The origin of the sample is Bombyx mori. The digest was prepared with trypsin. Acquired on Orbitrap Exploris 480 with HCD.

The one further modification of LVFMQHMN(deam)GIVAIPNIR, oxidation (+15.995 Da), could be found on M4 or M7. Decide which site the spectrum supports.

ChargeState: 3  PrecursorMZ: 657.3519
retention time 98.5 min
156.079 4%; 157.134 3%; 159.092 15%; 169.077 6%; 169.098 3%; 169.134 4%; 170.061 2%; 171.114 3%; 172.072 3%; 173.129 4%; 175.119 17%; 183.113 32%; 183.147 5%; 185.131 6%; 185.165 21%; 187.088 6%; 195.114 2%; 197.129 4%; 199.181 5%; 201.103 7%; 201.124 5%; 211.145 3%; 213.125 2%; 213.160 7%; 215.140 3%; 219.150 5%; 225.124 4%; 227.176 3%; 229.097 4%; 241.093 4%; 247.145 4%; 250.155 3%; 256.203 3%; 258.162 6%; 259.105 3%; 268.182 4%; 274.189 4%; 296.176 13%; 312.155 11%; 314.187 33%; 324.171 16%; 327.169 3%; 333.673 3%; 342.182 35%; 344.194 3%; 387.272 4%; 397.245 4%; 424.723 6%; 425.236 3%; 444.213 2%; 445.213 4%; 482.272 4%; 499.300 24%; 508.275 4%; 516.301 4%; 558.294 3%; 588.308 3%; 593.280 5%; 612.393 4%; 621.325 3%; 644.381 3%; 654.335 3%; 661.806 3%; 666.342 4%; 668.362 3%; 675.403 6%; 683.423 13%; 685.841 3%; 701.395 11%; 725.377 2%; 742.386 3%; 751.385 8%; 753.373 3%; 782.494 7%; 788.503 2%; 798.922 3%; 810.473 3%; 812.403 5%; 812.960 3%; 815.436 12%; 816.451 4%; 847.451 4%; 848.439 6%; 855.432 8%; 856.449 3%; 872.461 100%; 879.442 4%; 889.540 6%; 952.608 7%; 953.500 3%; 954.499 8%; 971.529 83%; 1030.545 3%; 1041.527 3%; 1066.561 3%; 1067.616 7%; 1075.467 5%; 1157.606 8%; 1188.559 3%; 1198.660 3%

Supporting ion data: y(12)++ at 668.362 and y(11) at 1198.660. Fit: M4, not M7. LVFM(ox)QHMN(deam)GIVAIPNIR, with M4 as the site.

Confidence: 95%
Peak annotations:
175.119  y(1)
185.165  a(2)
213.160  b(2)
250.155  y(4)++
482.272  y(4)-NH3
499.300  y(4)
612.393  y(5)
668.362  y(12)++
683.423  y(6)
782.494  y(7)
847.451  y(15)-CH4SO++
879.442  y(15)++
952.608  y(9)
1067.616  y(10)
1075.467  b(9)
1188.559  b(10)
1198.660  y(11)